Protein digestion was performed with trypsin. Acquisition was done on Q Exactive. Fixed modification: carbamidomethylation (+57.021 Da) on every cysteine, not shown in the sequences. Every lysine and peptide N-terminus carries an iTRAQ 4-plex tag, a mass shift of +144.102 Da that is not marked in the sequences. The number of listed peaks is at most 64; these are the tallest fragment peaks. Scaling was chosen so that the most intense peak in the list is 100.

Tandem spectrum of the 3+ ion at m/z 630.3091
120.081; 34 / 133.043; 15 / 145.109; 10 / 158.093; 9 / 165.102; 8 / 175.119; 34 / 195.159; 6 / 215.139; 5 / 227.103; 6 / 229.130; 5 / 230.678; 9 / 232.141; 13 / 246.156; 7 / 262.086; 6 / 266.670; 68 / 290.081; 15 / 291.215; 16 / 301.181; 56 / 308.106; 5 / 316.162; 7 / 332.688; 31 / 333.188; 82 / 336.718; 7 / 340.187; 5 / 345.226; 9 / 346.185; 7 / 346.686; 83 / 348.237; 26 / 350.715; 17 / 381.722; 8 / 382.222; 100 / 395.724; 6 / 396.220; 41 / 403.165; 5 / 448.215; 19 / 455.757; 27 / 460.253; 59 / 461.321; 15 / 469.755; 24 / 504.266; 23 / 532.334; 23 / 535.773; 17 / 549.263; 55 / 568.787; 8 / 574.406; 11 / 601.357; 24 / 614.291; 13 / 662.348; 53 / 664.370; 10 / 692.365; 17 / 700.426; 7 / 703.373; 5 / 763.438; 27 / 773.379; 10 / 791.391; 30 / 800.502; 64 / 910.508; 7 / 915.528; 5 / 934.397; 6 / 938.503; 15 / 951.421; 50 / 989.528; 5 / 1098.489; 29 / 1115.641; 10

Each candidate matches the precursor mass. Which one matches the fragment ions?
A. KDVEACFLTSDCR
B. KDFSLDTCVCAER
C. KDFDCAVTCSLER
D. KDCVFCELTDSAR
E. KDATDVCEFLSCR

D, sequence KDCVFCELTDSAR.

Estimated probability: 0.99
Explained peaks: 346.686 [b3^2]; 333.188 [y3]; 266.670 [b2^2]; 549.263 [y5]; 662.348 [y6]; 951.421 [y8]; 396.220 [b4^2]; 175.119 [y1]; 120.081 [imm F]; 791.391 [y7]; 1098.489 [y9]; 469.755 [b5^2]; 532.334 [b2]; 448.215 [y4]; 692.365 [b3]; 133.043 [imm C(cam)]; 938.503 [b5]; 290.081 [int(CE)]; 614.291 [b7^2]; 145.109 [cleaved tag]; 664.370 [a3]; 773.379 [y7-18]; 158.093 [y1-17]; 910.508 [a5]; 246.156 [y2]; 316.162 [y3-17]; 934.397 [y8-17]; 262.086 [int(CE-28)]; 308.106 [int(FC)]; 403.165 [int(CEL)]; 215.139 [int(LT)]; 229.130 [y2-17]